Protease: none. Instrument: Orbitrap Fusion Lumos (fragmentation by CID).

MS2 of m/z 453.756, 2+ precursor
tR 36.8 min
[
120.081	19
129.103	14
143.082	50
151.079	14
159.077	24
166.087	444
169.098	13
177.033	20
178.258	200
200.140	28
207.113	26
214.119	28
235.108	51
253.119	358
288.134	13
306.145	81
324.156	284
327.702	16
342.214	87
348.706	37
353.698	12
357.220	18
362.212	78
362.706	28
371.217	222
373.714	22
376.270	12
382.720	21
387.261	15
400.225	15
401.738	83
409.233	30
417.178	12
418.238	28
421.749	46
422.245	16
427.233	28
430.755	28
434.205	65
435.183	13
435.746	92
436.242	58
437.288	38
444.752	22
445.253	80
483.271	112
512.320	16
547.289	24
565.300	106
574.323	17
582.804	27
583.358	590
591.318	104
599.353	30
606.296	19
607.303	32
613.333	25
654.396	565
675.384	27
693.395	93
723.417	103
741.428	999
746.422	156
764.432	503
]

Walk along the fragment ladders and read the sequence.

Precursor (2+) at m/z 453.756: neutral mass 905.497 Da.

y series, C-terminal end first, starting from the mass of water plus a proton (19.018):
y1 166.087: +147.069 = F
y2 253.119: +87.032 = S
y3 324.156: +71.037 = A
y5 565.300: +241.144 = maybe L/I + Q; order not shown
y6 693.395: +128.095 = K
y7 764.432: +71.037 = A
Gap from the last y ion to MH+: 142.07 = a gap consistent with A + A

Series: b; read from: N-terminus; start: a proton (1.007):
b2 143.082: +142.075 = a gap consistent with A + A
b3 214.119: +71.037 = A
b4 342.214: +128.095 = K
b6 583.358: +241.144 = maybe L/I + Q; order not shown
b7 654.396: +71.038 = A
b8 741.428: +87.032 = S
Last b -> MH+ - H2O (whole peptide): 147.07 = F

Reading, N- to C-terminus: <gap 142.075>AK<gap 241.144>ASF (unresolved stretches are given as masses).

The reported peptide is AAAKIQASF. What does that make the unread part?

142.075: AA, 142.074 by calculation
241.144: IQ, 241.143 by calculation
Peptide mass: 905.497 Da (calculated).

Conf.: 0.99
Marked peaks:
| m/z | ion |
|---|---|
| 120.08 | imm(F) |
| 143.08 | b_2 |
| 159.08 | internal AS |
| 166.09 | y_1 |
| 200.14 | internal AK |
| 214.12 | b_3 |
| 235.11 | y_2-18 |
| 253.12 | y_2 |
| 306.15 | y_3-18 |
| 324.16 | y_3 |
| 327.70 | b_7^2+ |
| 342.21 | b_4 |
| 362.21 | b_8-18^2+ |
| 362.71 | b_8-17^2+ |
| 371.22 | b_8^2+ |
| 373.71 | y_7-18^2+ |
| 382.72 | y_7^2+ |
| 409.23 | y_8-18^2+ |
| 418.24 | y_8^2+ |
| 434.21 | y_4-18 |
| 437.29 | b_5-18 |
| 444.75 | prec-18^2+ |
| 547.29 | y_5-18 |
| 565.30 | y_5 |
| 583.36 | b_6 |
| 654.40 | b_7 |
| 675.38 | y_6-18 |
| 693.40 | y_6 |
| 723.42 | b_8-18 |
| 741.43 | b_8 |
| 746.42 | y_7-18 |
| 764.43 | y_7 |